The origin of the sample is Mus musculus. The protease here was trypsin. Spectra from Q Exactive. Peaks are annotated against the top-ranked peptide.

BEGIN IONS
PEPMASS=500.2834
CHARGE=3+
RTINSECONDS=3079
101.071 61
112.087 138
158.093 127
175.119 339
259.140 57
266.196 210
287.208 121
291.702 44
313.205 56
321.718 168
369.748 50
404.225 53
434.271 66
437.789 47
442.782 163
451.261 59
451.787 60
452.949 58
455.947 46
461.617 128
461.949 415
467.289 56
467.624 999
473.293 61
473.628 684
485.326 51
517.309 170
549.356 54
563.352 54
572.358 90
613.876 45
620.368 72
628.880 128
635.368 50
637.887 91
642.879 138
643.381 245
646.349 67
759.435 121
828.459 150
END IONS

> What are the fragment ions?
467.624 is parent-H3PO4 3+; 175.119 is y1; 517.309 is y4; 321.718 is b3-H3PO4 2+; 442.782 is b5-H3PO4 2+; 828.459 is y7-H3PO4; 112.087 is imm(R-NH3); 158.093 is y1-NH3; 759.435 is y6; 287.208 is b2 2+; 646.349 is y5; 101.071 is imm(Q); 259.140 is y2-NH3; 563.352 is b7-H3PO4 2+; 404.225 is y3; 613.876 is b8-H3PO4 2+

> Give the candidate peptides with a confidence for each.
- [+144.1021]-K[+144.1021]RS[+79.9663]LELQTR | secure

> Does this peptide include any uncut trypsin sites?
The count is 2, after K1 and R2.

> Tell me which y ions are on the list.
y1, y3, y4, y5 and y6.

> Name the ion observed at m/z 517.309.
Ion y4 is the peak at m/z 517.309: the last 4 residues (LQTR), charge 1+.

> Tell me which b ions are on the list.
b2.